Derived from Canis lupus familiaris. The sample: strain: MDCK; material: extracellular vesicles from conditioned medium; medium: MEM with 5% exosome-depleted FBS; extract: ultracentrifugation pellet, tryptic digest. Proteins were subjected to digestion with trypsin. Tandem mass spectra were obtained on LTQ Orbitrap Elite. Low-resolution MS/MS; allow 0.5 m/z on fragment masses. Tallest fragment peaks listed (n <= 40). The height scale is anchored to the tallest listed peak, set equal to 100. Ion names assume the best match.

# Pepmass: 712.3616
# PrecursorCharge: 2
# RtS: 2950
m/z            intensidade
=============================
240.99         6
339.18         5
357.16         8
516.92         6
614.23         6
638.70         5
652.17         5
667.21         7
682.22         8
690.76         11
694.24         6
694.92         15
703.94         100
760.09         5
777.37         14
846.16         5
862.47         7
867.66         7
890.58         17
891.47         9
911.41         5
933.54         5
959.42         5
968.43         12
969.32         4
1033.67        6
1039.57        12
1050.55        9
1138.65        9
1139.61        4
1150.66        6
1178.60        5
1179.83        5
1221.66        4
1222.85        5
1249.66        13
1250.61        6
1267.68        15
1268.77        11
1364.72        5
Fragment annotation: 911.41 = y_7, 968.43 = y_8 +G, 1039.57 = y_9 +A, 1138.65 = y_10 +V, 1267.68 = y_11 +E, 614.23 = b_6, 777.37 = b_7 +Y, 890.58 = b_8 +L, 1050.55 = b_9 +C[Carbamidomethyl], 1178.60 = b_10 +Q, 1249.66 = b_11 +A, 1033.67 = b_9-NH3, 862.47 = a_8, 1150.66 = a_10, 1221.66 = a_11, 891.47 = b_8+i, 969.32 = y_8+i, 1139.61 = y_10+i, 1268.77 = y_11+i
Sequence: REVAGTYLC[Carbamidomethyl]QAR
Certainty: very high
Elemental formula: C59H98N20O19S
Mass error: +3.4 ppm
Explained intensity: 42%
Backbone bonds with an ion: 11 of 11
Organism: Canis lupus
Order not shown by the fragments: none